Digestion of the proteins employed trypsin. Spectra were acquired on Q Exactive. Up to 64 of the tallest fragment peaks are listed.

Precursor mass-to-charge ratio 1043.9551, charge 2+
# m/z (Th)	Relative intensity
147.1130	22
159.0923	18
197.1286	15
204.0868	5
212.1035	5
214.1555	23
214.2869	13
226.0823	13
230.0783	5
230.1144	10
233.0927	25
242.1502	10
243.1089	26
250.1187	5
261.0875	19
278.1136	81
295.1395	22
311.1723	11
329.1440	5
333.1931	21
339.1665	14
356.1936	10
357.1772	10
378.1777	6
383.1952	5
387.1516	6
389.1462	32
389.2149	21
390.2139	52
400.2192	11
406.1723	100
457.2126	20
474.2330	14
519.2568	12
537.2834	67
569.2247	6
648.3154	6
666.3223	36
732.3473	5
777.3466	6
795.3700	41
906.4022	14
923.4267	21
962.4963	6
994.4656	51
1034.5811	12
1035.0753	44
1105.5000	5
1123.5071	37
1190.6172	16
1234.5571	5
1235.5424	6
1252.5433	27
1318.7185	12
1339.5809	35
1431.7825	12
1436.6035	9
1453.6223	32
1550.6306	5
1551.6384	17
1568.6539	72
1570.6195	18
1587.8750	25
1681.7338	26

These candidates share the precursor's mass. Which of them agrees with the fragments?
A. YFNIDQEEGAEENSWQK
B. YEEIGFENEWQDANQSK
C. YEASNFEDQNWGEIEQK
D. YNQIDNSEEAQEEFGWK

The answer is D. Matched b and y ion counts: 1 for A, 2 for B, 2 for C and 18 for D.

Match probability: 99%
Fragment annotation:
147.11  y1 +K
333.19  y2 +W
390.21  y3 +G
537.28  y4 +F
666.32  y5 +E
795.37  y6 +E
923.43  y7 +Q
994.47  y8 +A
1123.51  y9 +E
1252.54  y10 +E
1339.58  y11 +S
1453.62  y12 +N
1568.65  y13 +D
1681.73  y14 +I
278.11  b2 +YN
406.17  b3 +Q
519.26  b4 +I
1550.63  b13
648.32  y5-H2O
906.40  y7-NH3
1105.50  y9-H2O
1436.60  y12-NH3
1551.64  y13-NH3
261.09  b2-NH3
389.15  b3-NH3
250.12  a2
378.18  a3
214.16  int(QI-CO)
230.08  int(DN)
242.15  int(QI)
243.11  int(NQ)
329.14  int(EAQ)
356.19  int(NQI)
357.18  int(QID)
387.15  int(QEE)
159.09  imm W